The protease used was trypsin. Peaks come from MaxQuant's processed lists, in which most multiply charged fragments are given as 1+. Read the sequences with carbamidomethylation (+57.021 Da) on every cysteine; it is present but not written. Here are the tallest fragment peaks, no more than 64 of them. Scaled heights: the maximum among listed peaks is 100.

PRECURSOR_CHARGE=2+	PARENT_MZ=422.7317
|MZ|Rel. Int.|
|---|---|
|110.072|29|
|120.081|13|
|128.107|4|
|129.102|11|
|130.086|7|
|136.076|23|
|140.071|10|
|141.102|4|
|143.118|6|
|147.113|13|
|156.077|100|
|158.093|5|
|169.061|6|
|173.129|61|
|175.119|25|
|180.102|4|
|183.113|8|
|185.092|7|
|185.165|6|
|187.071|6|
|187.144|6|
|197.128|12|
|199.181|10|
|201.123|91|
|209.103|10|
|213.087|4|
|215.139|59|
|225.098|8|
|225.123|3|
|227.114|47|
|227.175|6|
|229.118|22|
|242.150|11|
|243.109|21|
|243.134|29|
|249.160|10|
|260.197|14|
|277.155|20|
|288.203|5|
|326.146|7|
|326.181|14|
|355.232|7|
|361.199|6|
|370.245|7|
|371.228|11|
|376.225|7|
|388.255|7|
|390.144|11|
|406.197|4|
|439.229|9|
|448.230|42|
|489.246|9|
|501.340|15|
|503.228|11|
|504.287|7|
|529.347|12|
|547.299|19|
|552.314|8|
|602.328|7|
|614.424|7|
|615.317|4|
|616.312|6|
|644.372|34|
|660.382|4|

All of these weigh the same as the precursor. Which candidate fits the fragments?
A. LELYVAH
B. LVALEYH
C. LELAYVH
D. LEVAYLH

Chosen: A (LELYVAH).

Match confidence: 98%
Fragment assignments:
- 110.072: immonium H
- 136.076: immonium Y
- 156.077: y1
- 209.103: y2-H2O
- 215.139: a2
- 225.123: b2-H2O
- 227.114: y2
- 243.134: b2
- 326.181: y3
- 376.225: internal LYV
- 406.197: internal ELY
- 489.246: y4
- 602.328: y5